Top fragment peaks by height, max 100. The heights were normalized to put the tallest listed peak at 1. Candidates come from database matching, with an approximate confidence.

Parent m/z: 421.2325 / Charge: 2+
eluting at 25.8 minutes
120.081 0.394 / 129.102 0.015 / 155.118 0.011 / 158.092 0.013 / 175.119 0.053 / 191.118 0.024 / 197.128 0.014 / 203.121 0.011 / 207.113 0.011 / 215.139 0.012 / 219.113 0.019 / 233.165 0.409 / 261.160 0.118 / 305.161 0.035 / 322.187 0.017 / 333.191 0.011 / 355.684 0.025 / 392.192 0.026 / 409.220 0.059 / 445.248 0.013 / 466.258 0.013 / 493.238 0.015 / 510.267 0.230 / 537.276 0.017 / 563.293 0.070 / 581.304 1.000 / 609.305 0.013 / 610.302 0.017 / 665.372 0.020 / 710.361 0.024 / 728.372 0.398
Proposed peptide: LFATSFR
How sure: very high
Monoisotopic mass: 840.4494 Da
Backbone bonds with an ion: 6 of 6
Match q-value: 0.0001
Protein match: oxoglutarate dehydrogenase (succinyl-transferring) (Amuc_1693, B2UM67)
Protein positions: 879-885
Organism: Akkermansia muciniphila
Precursor neutral mass: 840.450 Da
Peak annotations:
y1	175.119
y2	322.187
y3	409.220
y4	510.267
y5	581.304
y6	728.372
b2	261.160
y1-NH3	158.092
y2-NH3	305.161
y3-NH3	392.192
y4-NH3	493.238
y5-H2O	563.293
y6-H2O	710.361
y6-H2O++	355.684
a2	233.165
internal-FA-CO	191.118
internal-FA	219.113
imm F	120.081

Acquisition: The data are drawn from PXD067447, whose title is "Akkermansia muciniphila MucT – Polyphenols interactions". Sample organism: Akkermansia muciniphila ATCC BAA-835. The sample: strain: MucT (ATCC BAA-835); material: cells; medium: basal medium; treatment: vehicle control; time: 12 h. The peptides result from digestion with trypsin. The measurements used Orbitrap Exploris 480 as the mass spectrometer and HCD for fragmentation.